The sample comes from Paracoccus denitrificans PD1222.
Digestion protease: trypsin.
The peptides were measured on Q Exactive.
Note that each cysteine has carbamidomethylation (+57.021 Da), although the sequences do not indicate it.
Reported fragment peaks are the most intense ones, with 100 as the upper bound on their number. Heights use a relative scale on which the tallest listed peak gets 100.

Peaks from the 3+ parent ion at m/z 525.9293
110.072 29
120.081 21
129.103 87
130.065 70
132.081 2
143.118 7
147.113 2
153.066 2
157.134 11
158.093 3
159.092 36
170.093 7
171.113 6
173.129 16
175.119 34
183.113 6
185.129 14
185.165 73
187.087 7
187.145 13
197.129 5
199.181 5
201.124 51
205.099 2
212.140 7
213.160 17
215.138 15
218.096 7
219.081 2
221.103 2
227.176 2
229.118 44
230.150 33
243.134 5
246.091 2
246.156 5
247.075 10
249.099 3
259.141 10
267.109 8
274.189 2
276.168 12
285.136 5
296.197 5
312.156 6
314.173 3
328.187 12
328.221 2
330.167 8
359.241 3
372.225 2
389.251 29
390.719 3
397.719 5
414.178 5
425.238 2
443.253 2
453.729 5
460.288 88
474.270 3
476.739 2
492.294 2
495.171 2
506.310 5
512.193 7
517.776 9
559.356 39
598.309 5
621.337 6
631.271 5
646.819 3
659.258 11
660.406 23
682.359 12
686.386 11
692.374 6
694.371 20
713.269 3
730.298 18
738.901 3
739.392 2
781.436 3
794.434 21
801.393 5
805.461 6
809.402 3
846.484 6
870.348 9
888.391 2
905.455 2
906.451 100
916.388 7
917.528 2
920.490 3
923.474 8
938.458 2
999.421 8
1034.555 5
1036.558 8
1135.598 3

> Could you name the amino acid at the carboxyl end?
Arginine (R)

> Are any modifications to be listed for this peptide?
No, none to report.

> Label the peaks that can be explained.
175.12: y1 +R, 276.17: y2 +T, 389.25: y3 +L, 460.29: y4 +A, 559.36: y5 +V, 660.41: y6 +T, 846.48: y7 +W, 917.53: y8 +A, 246.09: b2 +NM, 512.19: b4 +EH, 659.26: b5 +F, 730.30: b6 +A, 916.39: b7 +W, 158.09: y1-NH3, 259.14: y2-NH3, 372.23: y3-NH3, 495.17: b4-NH3, 713.27: b6-NH3, 999.42: b8-H2O, 218.10: a2, 631.27: a5, 414.18: internal-EHF, 110.07: immonium H, 120.08: immonium F, 159.09: immonium W

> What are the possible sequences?
NMEHFAWTVALTR (prob. 99%)
Looks chimeric with: VEVTLLEPVAHGWK, 3+, precursor 526.63. Ions: 147.11: y1, 229.12: b2, 328.19: b3, 598.31: y5, 794.43: y7, 923.47: y8, 1036.56: y9